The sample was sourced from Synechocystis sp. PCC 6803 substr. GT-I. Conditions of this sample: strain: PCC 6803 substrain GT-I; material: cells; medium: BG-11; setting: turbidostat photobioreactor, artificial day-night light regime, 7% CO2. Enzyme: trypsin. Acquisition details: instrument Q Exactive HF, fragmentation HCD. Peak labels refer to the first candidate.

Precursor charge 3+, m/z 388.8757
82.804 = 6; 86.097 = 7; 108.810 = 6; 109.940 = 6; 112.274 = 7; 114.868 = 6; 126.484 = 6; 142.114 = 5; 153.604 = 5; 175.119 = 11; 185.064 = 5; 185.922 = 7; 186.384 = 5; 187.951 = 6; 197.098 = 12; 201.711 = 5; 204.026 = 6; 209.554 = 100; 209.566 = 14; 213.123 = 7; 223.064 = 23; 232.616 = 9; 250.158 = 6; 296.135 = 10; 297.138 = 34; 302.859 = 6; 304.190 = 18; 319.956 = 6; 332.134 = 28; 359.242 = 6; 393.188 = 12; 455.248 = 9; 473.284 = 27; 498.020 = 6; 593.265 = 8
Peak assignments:
175.119 → y1
359.242 → y3
473.284 → y4
455.248 → y8++
393.188 → b4
197.098 → b4++
232.616 → b5++
593.265 → b6
297.138 → b6++
296.135 → int SAH
86.097 → imm(L/I)
Sequences that fit:
- PSAHAEVNAIR	99%
Formula: C49H81N17O16 | Calculated mass: 1163.6047 Da | Precursor error: +0.5 ppm | Matched intensity: 33% | Bond coverage: 7 of 10 | Organism: Synechocystis sp. | Neutral mass: 1163.605 Da